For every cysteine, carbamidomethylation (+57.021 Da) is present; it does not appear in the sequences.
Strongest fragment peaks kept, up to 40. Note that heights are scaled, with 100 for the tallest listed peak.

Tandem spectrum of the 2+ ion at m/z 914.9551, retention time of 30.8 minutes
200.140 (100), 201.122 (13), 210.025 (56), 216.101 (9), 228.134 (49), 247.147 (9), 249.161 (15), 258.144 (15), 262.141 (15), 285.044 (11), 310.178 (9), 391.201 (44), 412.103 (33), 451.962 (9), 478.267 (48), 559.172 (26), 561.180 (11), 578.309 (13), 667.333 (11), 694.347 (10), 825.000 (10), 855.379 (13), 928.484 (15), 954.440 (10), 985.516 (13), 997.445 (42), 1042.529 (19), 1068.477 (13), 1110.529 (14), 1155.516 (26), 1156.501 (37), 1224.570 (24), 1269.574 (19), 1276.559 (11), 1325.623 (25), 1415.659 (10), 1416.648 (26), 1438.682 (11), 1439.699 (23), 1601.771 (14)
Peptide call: NIYLTNISNEEYIDK (confident, 99%)
Formula: C81H125N19O29
Theoretical neutral mass: 1827.8891 Da
Precursor error: +3.6 ppm
Share of listed intensity explained: 40%
Neutral mass: 1827.896 Da
Peaks accounted for: y2 at 262.141; y5 at 667.333; y8 at 997.445; y9 at 1110.529; y10 at 1224.570; y11 at 1325.623; y12 at 1438.682; y13 at 1601.771; b2 at 228.134; b3 at 391.201; a2 at 200.140

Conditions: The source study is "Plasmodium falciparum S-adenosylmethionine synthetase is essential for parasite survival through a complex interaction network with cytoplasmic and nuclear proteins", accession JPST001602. The protease here was trypsin. Acquired with HCD fragmentation.